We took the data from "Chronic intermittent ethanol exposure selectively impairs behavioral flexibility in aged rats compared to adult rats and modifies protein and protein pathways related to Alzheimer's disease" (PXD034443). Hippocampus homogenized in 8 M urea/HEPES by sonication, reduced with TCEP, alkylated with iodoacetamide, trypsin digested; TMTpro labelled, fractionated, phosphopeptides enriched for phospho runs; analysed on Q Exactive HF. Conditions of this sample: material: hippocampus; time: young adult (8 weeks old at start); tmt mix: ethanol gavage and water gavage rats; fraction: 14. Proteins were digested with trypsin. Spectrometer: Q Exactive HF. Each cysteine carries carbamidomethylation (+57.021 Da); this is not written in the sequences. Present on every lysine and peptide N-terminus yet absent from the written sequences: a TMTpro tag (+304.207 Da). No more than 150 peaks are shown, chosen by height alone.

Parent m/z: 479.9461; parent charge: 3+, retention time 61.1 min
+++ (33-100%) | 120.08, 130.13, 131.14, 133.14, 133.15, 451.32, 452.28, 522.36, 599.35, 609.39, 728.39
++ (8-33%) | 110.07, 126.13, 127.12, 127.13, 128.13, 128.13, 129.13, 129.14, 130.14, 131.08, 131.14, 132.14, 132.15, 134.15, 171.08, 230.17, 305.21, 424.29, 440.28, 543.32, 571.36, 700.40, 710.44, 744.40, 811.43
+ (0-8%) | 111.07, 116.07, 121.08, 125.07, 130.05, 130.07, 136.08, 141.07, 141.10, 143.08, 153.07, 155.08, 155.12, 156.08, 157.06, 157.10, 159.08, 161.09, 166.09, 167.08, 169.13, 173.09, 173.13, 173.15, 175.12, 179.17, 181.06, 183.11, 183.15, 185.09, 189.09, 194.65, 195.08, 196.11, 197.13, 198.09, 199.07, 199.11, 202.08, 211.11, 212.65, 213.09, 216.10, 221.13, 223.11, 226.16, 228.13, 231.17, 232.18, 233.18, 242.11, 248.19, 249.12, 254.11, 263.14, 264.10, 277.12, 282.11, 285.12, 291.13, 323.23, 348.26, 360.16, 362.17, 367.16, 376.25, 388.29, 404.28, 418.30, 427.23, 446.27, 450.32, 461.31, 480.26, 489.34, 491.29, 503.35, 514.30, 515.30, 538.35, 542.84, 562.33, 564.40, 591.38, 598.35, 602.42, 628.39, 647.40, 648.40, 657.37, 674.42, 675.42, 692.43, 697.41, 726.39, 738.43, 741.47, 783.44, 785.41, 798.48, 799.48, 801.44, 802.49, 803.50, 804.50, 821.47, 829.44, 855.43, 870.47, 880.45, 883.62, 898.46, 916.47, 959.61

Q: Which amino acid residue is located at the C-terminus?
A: Lysine (K)

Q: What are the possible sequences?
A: FFETSAK
Match confidence: 99%
Other candidates: none

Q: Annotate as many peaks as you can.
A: 120.08 Imm-F; 121.08 Imm-F iso1; 126.13 tag reporter; 127.12 tag reporter; 127.13 tag reporter; 128.13 tag reporter; 128.13 tag reporter; 129.13 tag reporter; 129.14 tag reporter; 130.13 tag reporter; 130.14 tag reporter; 131.08 int SA-CO; 131.14 tag reporter; 131.14 tag reporter; 132.14 tag reporter; 132.15 tag reporter; 133.14 tag reporter; 133.15 tag reporter; 134.15 tag reporter; 141.07 int SA-H2O; 159.08 int SA; 161.09 int TS-CO; 171.08 int TS-H2O; 189.09 int TS; 226.16 y1(2+); 249.12 int FE-CO; 277.12 int FE; 305.21 cleaved tag; 424.29 a1; 451.32 y1; 452.28 b1; 522.36 y2; 571.36 a2; 591.38 y3-H2O; 599.35 b2; 609.39 y3; 692.43 y4-H2O; 700.40 a3; 710.44 y4; 728.39 b3; 801.44 a4; 811.43 b4-H2O; 821.47 y5-H2O; 829.44 b4; 898.46 b5-H2O; 916.47 b5

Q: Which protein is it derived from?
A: Ras-related protein Rab-3C (Rab3c, P62824), residues 169 to 175 (not unique: other genes encoding it, 3).